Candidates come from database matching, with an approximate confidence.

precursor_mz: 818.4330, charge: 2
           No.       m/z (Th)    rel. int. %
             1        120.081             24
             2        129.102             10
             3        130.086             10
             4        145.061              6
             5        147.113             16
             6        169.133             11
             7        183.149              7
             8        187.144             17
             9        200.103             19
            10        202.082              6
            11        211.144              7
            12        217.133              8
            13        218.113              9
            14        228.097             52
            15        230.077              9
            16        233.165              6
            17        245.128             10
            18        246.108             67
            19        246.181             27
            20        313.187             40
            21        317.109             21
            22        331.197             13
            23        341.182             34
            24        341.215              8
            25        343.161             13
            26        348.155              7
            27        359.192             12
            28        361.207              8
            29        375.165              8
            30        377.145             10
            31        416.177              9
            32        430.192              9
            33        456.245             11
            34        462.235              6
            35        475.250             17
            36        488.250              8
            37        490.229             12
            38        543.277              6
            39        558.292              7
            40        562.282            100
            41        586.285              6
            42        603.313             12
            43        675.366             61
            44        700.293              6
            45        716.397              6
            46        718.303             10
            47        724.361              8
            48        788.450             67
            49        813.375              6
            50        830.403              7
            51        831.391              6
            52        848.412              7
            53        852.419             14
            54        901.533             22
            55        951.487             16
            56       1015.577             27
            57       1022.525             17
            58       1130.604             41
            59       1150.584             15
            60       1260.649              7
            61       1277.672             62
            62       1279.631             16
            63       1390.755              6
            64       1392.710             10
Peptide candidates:
1. SGTIFDNLLISNDVK	very strong, 99%
Mods: none
Molecular formula: C72H118N18O25
Matched intensity: 74%
Observed mass: 1634.851 Da
Peak labels: {"562.282": "y5", "788.450": "y7", "246.108": "b3", "1277.672": "y11", "675.366": "y6", "228.097": "b3-H2O", "1130.604": "y10", "341.182": "b4-H2O", "246.181": "y2", "1015.577": "y9", "120.081": "imm. F", "901.533": "y8", "317.109": "internal SND", "475.250": "y4", "147.113": "y1", "331.197": "a4", "343.161": "internal DNL", "490.229": "internal IFDN", "359.192": "b4", "456.245": "internal DNLL", "129.102": "y1-H2O", "377.145": "internal FDN", "718.303": "b7-NH3", "130.086": "y1-NH3", "416.177": "internal SNDV", "430.192": "internal ISND", "218.113": "a3", "230.077": "internal DN", "488.250": "b5-H2O", "361.207": "y3", "341.215": "internal NLL", "830.403": "b8-H2O", "848.412": "b8", "1260.649": "y11-NH3", "1390.755": "y12", "831.391": "b8-NH3", "145.061": "b2", "202.082": "internal SN"}
Another precursor seems to contribute: FPLEQAVQAFETTR/2 at m/z 818.92, with b2 245.128, y6 724.361, y7 852.419, y8 951.487, y9 1022.525, y10 1150.584, y11 1279.631, y12 1392.710

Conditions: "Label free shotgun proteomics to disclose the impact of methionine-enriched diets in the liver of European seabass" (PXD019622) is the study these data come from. The sample was taken from Dicentrarchus labrax. Peptides were generated by digestion with trypsin. Run on Q Exactive.